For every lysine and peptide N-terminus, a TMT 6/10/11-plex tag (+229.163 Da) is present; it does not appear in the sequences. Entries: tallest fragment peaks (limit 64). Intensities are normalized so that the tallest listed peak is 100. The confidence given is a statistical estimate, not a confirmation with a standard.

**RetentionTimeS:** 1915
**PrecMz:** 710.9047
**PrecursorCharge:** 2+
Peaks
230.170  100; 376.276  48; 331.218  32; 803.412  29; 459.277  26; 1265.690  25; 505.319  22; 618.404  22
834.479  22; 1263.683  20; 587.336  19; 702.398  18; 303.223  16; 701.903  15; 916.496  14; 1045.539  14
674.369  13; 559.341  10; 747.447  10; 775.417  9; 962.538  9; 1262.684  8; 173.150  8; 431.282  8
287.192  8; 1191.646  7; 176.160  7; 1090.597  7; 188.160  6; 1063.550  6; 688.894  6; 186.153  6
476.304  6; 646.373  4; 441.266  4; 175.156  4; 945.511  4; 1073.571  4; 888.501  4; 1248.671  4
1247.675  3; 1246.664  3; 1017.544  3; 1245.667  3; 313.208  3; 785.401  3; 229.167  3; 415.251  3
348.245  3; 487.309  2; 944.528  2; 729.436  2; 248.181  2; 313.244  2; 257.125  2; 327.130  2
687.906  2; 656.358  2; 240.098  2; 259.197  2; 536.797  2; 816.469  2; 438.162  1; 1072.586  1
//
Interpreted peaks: 376.276 [y1+ +K], 505.319 [y2+ +E], 618.404 [y3+ +L], 747.447 [y4+ +E], 834.479 [y5+ +S], 962.538 [y6+ +Q], 1090.597 [y7+ +Q], 331.218 [b1+ +T], 459.277 [b2+ +Q], 587.336 [b3+ +Q], 674.369 [b4+ +S], 803.412 [b5+ +E], 916.496 [b6+ +L], 1045.539 [b7+ +E], 487.309 [y2-H2O+], 729.436 [y4-H2O+], 816.469 [y5-H2O+], 944.528 [y6-H2O+], 945.511 [y6-NH3+], 1072.586 [y7-H2O+], 1073.571 [y7-NH3+], 536.797 [y7-H2O++], 441.266 [b2-H2O+], 656.358 [b4-H2O+], 785.401 [b5-H2O+], 303.223 [a1+], 431.282 [a2+], 559.341 [a3+], 646.373 [a4+], 775.417 [a5+], 888.501 [a6+], 1017.544 [a7+], 701.903 [precursor-H2O++], 702.398 [precursor-NH3++], 257.125 [int. QQ], 230.170 [intact tag]
Possible identities:
  TQQSELEK (0.99)
Modifications: only the fixed ones
Monoisotopic mass: 1419.7975 Da
Precursor mass error: -1.9 ppm
Share of listed intensity explained: 77%
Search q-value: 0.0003
Protein match: Muscle-specific protein 300 kDa (Msp300, M9MRD1)
Residues: 7655-7662
Observed mass: 1419.795 Da
Residues the ladder does not order: none

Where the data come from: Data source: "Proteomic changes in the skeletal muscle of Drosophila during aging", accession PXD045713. The material is from Drosophila melanogaster. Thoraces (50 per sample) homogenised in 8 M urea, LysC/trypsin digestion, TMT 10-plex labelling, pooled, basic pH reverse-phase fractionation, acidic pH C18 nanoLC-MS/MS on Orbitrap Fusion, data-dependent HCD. Experimental condition: run type: fraction series; strain: w1118; material: thorax (skeletal muscle), male; mixed conditions: age 1 week and 8 weeks; fraction: 4. Digestion was done with trypsin. Acquisition: HCD on Orbitrap Fusion.